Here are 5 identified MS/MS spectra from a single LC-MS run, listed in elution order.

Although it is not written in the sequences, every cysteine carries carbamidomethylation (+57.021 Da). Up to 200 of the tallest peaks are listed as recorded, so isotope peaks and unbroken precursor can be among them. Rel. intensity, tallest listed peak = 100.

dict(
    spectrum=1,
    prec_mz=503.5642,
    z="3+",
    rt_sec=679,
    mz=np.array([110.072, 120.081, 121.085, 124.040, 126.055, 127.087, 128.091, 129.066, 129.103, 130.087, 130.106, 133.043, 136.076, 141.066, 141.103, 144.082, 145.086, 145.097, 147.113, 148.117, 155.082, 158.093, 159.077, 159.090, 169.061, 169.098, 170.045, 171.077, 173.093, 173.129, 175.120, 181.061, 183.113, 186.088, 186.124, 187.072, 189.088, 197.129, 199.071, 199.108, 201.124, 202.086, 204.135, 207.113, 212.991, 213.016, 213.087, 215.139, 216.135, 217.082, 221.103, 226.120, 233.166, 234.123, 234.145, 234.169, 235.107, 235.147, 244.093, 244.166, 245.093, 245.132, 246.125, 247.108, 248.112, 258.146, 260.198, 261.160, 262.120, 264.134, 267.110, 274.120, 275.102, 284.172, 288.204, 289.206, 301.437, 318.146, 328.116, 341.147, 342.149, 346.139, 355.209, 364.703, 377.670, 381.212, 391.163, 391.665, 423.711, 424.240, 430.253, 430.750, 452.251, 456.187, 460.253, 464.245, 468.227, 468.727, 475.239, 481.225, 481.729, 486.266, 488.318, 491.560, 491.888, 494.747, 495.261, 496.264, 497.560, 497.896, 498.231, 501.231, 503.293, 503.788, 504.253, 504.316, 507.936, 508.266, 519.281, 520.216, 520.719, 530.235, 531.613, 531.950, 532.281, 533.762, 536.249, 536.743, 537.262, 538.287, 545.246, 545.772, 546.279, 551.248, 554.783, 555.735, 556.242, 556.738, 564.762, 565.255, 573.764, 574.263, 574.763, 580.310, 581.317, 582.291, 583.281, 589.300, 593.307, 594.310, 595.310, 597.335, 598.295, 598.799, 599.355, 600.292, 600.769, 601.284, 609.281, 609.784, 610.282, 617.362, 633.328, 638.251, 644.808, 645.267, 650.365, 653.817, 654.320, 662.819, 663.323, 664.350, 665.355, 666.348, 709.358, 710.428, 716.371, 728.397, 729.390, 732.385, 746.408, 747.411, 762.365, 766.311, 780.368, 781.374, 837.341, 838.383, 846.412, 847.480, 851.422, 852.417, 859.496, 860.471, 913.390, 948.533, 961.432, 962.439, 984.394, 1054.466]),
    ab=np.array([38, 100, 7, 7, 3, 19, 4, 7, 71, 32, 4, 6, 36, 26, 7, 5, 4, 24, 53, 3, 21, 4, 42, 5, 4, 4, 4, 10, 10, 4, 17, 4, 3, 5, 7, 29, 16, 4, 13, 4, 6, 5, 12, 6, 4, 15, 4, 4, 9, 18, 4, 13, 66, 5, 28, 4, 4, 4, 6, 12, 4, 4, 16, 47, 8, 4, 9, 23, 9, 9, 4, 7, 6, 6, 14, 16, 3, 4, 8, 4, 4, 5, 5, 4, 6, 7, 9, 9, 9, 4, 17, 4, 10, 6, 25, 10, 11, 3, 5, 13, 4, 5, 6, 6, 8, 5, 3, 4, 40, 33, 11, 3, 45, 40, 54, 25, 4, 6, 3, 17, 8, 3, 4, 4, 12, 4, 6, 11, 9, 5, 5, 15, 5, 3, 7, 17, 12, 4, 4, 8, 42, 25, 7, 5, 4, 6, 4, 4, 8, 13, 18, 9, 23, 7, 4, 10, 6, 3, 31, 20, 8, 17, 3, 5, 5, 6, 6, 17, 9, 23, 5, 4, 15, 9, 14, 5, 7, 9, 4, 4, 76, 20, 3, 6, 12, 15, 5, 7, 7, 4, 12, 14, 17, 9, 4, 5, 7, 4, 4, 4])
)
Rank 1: QYAGQDHEQAFSK
Est. probability: 99%
Precursor error: +1.1 ppm
Identified fragments: immonium F (120.081), y1-H2O (129.103), y1 (147.113), y10^2 (573.764), parent-H2O^3 (497.560), immonium H (110.072), immonium Y (136.076), parent-H2O^3 iso1 (497.896), y1-NH3 (130.087), y11^2 (609.281), y2 (234.145), y10^2 iso1 (574.263), y11^2 iso1 (609.784), b10-H2O^2 (555.735), b9-H2O^2 (520.216), y6 (709.358), y8^2 (481.225), b10-H2O^2 iso1 (556.242), y9-NH3^2 (536.743), parent-H2O^3 iso2 (498.231), y4 (452.251), y7^2 (423.711), y2-H2O (216.135), a2 (264.134), y11^2 iso2 (610.282), y10-NH3^2 (565.255), b9-H2O^2 iso1 (520.719), b2-H2O (274.120), y10^2 iso2 (574.763), y7 (846.412), y3 (381.212), y8 (961.432), immonium F iso1 (121.085), b8-H2O^2 (456.187), y11-NH3^2 (600.769), b2-NH3 (275.102), y9-H2O^2 (536.249), b6-H2O (645.267), y5 (580.310), y9^2 (545.246), b3-NH3 (346.139), y10-H2O^2 (564.762), y8 iso1 (962.439), y1-H2O iso1 (130.106), y8^2 iso1 (481.729), y2 iso1 (235.147), y5 iso1 (581.317), b5-H2O (530.235), y1 iso1 (148.117)

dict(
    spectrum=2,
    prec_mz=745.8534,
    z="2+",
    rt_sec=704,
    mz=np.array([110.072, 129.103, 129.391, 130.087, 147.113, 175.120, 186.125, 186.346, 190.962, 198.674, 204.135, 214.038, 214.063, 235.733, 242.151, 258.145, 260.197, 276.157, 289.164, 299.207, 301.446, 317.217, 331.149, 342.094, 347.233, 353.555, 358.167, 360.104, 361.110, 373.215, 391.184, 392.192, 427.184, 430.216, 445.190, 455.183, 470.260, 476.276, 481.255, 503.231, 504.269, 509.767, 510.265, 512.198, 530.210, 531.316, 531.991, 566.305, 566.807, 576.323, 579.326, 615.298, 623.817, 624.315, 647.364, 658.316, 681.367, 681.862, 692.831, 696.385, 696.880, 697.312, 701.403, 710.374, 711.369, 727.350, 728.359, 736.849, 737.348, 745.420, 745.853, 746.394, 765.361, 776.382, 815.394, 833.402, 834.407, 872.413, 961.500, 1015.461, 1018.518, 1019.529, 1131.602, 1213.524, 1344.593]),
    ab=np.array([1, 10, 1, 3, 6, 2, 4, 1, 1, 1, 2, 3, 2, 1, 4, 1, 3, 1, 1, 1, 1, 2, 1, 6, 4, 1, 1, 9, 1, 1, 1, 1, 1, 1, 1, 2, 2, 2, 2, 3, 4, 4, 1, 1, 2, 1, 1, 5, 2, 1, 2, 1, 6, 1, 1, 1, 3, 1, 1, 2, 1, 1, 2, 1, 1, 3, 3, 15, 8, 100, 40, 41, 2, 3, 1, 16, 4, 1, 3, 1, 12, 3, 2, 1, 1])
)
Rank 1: EDDLGKGGNEESLK
Est. probability: 99%
Precursor error: +1.8 ppm
Identified fragments: parent^2 (745.853), y8 (833.402), parent-H2O^2 (736.849), y10 (1018.518), y1-H2O (129.103), b3 (360.104), parent-H2O^2 iso1 (737.348), y1 (147.113), b3-H2O (342.094), y12^2 (623.817), y11^2 (566.305), y3 (347.233), GK internal (186.125), y8 iso1 (834.407), y10^2 (509.767), y10 iso1 (1019.529), y1-NH3 (130.087), y9 (961.500), y2 (260.197), y7 (776.382), y11^2 iso1 (566.807), y4 (476.276), b4-H2O (455.183), y9^2 (481.255), b5 (530.210), y11 (1131.602), b13 (1344.593), b5-H2O (512.198), y8-H2O (815.394), b7-H2O (697.312), b7^2 (358.167), y12^2 iso1 (624.315), y10^2 iso1 (510.265), b3 iso1 (361.110), y12-NH3^2 (615.298), LGK internal (299.207)

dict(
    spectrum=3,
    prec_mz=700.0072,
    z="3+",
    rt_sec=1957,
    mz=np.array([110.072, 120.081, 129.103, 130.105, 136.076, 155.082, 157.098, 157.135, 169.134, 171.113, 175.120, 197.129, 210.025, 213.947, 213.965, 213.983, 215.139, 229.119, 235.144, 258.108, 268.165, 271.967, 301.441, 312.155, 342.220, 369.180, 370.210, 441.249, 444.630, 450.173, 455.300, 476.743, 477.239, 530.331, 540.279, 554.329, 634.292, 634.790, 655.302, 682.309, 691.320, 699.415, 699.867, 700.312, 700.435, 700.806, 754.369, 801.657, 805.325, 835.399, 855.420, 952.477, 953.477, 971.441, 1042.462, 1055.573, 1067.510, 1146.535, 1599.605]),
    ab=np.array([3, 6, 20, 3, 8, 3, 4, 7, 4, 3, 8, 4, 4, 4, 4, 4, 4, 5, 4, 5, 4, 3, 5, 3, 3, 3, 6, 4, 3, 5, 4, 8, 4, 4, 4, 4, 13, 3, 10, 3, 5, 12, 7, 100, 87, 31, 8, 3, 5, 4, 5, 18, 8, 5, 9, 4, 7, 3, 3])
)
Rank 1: GSKPSGTYGPVDPTVDTTYR
Est. probability: 90%
Precursor error: -0.8 ppm
Identified fragments: y8 (952.477), y5 (655.302), immonium Y (136.076), y1 (175.120), y8 iso1 (953.477), y8^2 (476.743), y6 (754.369), y9 (1067.510), b4 (370.210), y7 (855.420), y4 (540.279), b9 (835.399), b12 (1146.535), y6-NH3^2 (369.180), PVD internal (312.155)

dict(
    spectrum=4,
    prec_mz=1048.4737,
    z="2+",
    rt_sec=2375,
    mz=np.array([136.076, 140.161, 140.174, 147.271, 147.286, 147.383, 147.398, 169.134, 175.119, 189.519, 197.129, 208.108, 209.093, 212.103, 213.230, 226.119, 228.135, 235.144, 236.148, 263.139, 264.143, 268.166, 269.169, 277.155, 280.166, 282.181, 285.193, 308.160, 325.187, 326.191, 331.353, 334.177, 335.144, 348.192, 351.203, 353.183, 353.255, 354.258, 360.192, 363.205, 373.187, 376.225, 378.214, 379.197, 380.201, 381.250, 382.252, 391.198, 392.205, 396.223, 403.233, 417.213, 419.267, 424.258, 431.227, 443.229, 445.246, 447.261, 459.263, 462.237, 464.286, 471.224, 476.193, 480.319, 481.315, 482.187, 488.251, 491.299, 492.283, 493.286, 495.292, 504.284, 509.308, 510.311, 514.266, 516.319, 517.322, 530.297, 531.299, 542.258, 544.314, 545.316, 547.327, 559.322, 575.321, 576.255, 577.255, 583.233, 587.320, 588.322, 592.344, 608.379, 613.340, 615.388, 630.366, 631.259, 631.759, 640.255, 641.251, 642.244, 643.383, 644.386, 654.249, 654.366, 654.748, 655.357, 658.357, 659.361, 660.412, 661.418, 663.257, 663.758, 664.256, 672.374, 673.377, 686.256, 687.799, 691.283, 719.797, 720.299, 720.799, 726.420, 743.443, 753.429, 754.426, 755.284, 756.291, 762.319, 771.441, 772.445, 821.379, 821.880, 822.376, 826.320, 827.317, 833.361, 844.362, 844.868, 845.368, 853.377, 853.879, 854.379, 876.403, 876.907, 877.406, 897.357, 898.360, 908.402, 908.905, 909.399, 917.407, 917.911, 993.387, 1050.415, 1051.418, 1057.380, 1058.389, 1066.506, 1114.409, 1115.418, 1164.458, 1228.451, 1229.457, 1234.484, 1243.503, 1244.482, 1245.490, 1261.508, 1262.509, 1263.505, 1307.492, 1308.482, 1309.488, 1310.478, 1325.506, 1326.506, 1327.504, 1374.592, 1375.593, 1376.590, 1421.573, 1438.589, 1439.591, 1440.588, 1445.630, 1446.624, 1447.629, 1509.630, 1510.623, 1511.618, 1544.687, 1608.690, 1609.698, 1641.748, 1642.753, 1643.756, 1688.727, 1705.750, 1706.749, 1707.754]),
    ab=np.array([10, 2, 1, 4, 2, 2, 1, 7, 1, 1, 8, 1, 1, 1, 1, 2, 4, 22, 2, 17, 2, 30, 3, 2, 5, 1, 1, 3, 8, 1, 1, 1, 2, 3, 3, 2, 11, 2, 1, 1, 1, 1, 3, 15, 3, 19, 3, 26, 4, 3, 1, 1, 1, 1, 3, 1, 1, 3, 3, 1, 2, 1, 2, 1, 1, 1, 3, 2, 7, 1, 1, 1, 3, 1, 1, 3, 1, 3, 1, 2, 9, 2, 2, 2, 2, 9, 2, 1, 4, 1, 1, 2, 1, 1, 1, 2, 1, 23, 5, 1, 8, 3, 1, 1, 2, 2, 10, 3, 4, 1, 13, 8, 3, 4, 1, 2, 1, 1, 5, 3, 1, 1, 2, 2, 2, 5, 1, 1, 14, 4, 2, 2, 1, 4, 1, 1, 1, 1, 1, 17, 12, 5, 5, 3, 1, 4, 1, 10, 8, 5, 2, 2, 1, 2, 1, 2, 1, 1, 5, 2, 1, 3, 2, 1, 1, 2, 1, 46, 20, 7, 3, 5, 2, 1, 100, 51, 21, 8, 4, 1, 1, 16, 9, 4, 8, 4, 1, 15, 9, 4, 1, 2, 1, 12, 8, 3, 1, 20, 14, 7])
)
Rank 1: YVQPVALPNGCAADGTM[Oxidation]CR
Est. probability: 99%
Precursor error: +2.1 ppm
Identified fragments: y12 (1325.506), y12 iso1 (1326.506), y12-CH4SO (1261.508), PVA internal (268.166), b3 (391.198), y5 (640.255), a2 (235.144), y12 iso2 (1327.504), y12-CH4SO iso1 (1262.509), y16 (1705.750), PVAL internal (381.250), y16^2 (853.377), b2 (263.139), y13 (1438.589), y14 (1509.630), y16 iso1 (1706.749), b7 (771.441), y12^2 (663.257), y16^2 iso1 (853.879), y16-CH4SO (1641.748), b6 (658.357), y17-H2O^2 (908.402), immonium Y (136.076), y14 iso1 (1510.623), y13 iso1 (1439.591), y5-CH4SO (576.255), y17-H2O^2 iso1 (908.905), y13-CH4SO (1374.592), y16-CH4SO iso1 (1642.753), PV internal (197.129), y12^2 iso1 (663.758), y14-CH4SO (1445.630), VQP internal (325.187), y16 iso2 (1707.754), PV-CO internal (169.134), y12-CH4SO iso2 (1263.505), y16^2 iso2 (854.379), y13^2 (719.797), y12-NH3 (1308.482), y6 (755.284), y10 (1114.409), y17-H2O^2 iso2 (909.399), y14-CH4SO iso1 (1446.624), b7 iso1 (772.445), y13-CH4SO iso1 (1375.593), b3 iso1 (392.205), y8 (897.357), b5 (587.320), y13 iso2 (1440.588), y14 iso2 (1511.618), VQ internal (228.135), y7 (826.320), y11 (1228.451), y13^2 iso1 (720.299), QPVA internal (396.223), PVAL internal iso1 (382.252), PVA internal iso1 (269.169), b4 (488.251), y16-CH4SO iso2 (1643.756), y12^2 iso2 (664.256), y12-H2O (1307.492), b6 iso1 (659.361), y12-NH3 iso1 (1309.488), y16-CH4SO^2 (821.379), b7-H2O (753.429), y16-CH4SO^2 iso1 (821.880), y10 iso1 (1115.418), y17^2 (917.407), y9 (1057.380), a2 iso1 (236.148), y15 (1608.690), a7 (743.443), y17^2 iso1 (917.911), a5 (559.322), b7-H2O iso1 (754.426), QP internal (226.119), y12-CH4SO^2 (631.259), b2 iso1 (264.143), y10-CH4SO (1050.415), y12-NH3^2 (654.748), y11 iso1 (1229.457), y5-CH4SO iso1 (577.255), y15 iso1 (1609.698), y11-CH4SO (1164.458), y3 (482.187), y13-CH4SO iso2 (1376.590), y14-CH4SO iso2 (1447.629), a3 (363.205), a6 (630.366), y6-CH4SO (691.283), y7 iso1 (827.317), y16-NH3^2 (844.868), y1 (175.119), y8 iso1 (898.360), VQP internal iso1 (326.191), y8-CH4SO (833.361), y7-CH4SO (762.319), b3-H2O (373.187), VQPV internal (424.258), y13^2 iso2 (720.799), y16-NH3^2 iso1 (845.368), b4-NH3 (471.224), y15-CH4SO (1544.687), b5 iso1 (588.322), y12-H2O^2 (654.249), y16-NH3 (1688.727), y13-CH4SO^2 (687.799), y6 iso1 (756.291), y9-CH4SO (993.387), ALP internal (282.181), y12-CH4SO^2 iso1 (631.759), y13-NH3 (1421.573), PN internal (212.103), y4 (583.233), y10-CH4SO iso1 (1051.418), PVALPN internal (592.344), y16-CH4SO^2 iso2 (822.376), y9 iso1 (1058.389)

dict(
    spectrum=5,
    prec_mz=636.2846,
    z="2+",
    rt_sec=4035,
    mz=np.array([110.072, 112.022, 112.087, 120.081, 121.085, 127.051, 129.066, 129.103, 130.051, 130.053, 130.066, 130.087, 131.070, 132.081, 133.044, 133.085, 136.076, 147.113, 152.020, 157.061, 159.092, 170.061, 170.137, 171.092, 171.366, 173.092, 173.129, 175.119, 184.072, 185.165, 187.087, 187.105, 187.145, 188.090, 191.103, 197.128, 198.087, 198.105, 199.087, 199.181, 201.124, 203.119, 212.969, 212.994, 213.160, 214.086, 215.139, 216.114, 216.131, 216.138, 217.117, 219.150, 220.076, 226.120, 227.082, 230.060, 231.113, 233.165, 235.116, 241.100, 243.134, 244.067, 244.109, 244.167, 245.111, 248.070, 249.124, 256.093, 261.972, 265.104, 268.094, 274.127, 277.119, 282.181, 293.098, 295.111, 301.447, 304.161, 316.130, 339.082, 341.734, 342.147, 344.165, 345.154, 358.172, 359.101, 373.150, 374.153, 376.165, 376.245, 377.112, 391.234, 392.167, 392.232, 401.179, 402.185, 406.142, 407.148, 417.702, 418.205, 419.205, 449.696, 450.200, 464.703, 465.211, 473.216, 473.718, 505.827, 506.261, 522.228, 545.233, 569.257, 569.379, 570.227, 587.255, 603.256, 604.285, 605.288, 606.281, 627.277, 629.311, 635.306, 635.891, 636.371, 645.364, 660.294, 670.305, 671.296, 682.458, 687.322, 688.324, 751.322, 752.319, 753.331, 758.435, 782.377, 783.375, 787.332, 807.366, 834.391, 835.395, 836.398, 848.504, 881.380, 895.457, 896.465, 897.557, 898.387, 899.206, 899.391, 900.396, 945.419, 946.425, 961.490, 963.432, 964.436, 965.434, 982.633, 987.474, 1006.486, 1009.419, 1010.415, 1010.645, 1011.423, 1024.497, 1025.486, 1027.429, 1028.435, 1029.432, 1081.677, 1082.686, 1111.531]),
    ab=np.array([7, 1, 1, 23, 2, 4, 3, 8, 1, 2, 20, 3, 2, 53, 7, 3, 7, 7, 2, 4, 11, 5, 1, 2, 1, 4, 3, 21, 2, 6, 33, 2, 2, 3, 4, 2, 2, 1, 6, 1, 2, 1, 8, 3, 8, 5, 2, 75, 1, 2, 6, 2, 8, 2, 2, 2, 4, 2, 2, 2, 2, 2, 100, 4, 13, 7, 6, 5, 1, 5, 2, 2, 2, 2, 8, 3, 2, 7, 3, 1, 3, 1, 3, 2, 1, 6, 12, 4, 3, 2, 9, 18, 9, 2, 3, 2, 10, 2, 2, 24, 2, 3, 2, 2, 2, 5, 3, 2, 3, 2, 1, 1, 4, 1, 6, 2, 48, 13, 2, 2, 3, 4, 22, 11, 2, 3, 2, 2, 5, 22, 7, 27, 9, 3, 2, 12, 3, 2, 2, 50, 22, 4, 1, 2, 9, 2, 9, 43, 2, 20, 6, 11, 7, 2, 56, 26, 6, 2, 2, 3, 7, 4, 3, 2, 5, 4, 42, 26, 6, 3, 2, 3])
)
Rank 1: CSELFEDPFK
Est. probability: 90%
Precursor error: +0.5 ppm
Identified fragments: immonium F (120.081), y3 (391.234), y6 (782.377), b3 (377.112), y7 (895.457), a2 (220.076), y1-H2O (129.103), y1 (147.113), b2 (248.070), a1 (133.044), b3-H2O (359.101), y8 (1024.497), y4 (506.261), y6 iso1 (783.375), y1-NH3 (130.087), y8-H2O (1006.486), y9 (1111.531), immonium F iso1 (121.085), b2-H2O (230.060), y7 iso1 (896.465), parent-H2O^2 (627.277)
Another precursor seems to contribute: GWEFM[Oxidation]WNER (2+, m/z 635.77): y1 (175.119), b2 (244.109), y2 (304.161), b3 (373.150), y3 (418.205), y4 (604.285), y5 (751.322), y6 (898.387), y7 (1027.429)

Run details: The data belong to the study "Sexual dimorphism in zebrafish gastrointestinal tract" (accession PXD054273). Organism of origin: Danio rerio. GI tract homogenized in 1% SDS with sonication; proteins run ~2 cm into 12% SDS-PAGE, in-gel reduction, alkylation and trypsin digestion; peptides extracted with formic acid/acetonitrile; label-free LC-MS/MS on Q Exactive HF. The proteins had been digested by trypsin. The mass spectrometer used was Q Exactive HF, with HCD as the fragmentation method.